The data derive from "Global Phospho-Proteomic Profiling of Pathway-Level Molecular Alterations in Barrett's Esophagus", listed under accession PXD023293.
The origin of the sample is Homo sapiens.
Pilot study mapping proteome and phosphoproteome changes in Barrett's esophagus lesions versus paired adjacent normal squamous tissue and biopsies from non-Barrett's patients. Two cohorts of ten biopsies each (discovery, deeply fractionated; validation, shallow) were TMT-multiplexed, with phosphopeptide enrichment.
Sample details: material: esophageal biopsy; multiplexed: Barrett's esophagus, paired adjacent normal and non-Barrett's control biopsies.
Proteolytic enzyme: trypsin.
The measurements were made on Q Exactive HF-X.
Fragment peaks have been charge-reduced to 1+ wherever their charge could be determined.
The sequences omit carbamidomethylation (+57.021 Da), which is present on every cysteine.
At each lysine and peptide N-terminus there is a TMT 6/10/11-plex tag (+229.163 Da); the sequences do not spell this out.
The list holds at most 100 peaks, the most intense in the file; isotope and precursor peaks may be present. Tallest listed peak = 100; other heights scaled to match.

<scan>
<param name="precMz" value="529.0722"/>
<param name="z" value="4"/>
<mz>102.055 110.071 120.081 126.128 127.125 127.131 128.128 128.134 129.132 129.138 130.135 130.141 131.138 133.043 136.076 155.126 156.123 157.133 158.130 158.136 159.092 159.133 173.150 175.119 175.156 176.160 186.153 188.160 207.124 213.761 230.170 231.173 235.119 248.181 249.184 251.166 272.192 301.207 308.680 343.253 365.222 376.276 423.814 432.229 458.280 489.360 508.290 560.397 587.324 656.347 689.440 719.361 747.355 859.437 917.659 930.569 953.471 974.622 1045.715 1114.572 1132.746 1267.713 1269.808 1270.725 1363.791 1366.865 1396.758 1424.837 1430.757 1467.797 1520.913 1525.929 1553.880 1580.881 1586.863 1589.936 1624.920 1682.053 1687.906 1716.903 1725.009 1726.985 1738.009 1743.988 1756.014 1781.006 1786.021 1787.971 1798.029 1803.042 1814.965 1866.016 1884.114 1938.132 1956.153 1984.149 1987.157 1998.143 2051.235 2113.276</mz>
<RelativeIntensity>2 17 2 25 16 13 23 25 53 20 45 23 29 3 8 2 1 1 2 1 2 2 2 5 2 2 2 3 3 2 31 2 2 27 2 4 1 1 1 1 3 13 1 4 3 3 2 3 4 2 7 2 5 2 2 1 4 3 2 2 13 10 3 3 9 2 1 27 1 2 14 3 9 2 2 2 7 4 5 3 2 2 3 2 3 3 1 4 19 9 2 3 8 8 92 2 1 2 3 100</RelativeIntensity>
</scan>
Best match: SDKKYDEAIK (90%)
Elemental formula: C84[13C]16H165N17[15N]4O27; Precursor error: -0.2 ppm; Share of listed intensity explained: 57%; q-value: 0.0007; Residues whose order the peaks leave open: S1-D2, K3-D6
Ions assigned: {"102.055": "E immonium", "126.128": "reporter ion", "127.125": "reporter ion", "127.131": "reporter ion", "128.128": "reporter ion", "128.134": "reporter ion", "129.132": "reporter ion", "129.138": "reporter ion", "130.135": "reporter ion", "130.141": "reporter ion", "131.138": "reporter ion", "136.076": "Y immonium", "230.170": "intact tag", "231.173": "intact tag 13C", "272.192": "y3-NH3(2+)", "376.276": "y1", "432.229": "b2", "489.360": "y2", "560.397": "y3", "689.440": "y4", "1424.837": "b6", "1553.880": "b7", "1624.920": "b8", "1682.053": "y8", "1738.009": "b9", "2113.276": "parent"}